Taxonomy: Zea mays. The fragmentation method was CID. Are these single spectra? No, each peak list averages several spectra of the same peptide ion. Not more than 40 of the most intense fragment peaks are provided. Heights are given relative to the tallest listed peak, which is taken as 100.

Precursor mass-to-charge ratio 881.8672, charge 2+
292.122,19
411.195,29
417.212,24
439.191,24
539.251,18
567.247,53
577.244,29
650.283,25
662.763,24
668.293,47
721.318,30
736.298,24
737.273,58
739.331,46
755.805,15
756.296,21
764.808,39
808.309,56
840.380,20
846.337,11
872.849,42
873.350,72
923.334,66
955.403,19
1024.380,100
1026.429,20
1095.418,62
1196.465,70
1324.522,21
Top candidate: AYGFQTATDAC(cam)C(cam)GQGR
Conf.: near certain
Mods: carbamidomethylation on C11 and carbamidomethylation on C12
Formula: C71H107N23O26S2
Calculated mass: 1761.7199 Da
Matched intensity: 100%
Cleavages seen: 12 of 15
Matched peaks: 292.122 b3, 411.195 a4, 417.212 y4, 439.191 b4, 539.251 a5, 567.247 b5, 577.244 y5, 650.283 b6-H2O, 662.763 y12 2+, 668.293 b6, 721.318 b7-H2O, 736.298 y13 2+, 737.273 y6, 739.331 b7, 755.805 y14-H2O 2+, 756.296 y14-NH3 2+, 764.808 y14 2+, 808.309 y7, 840.380 b8, 846.337 y15 2+, 872.849 precursor-H2O 2+, 873.350 precursor-NH3 2+, 923.334 y8, 955.403 b9, 1024.380 y9, 1026.429 b10, 1095.418 y10, 1196.465 y11, 1324.522 y12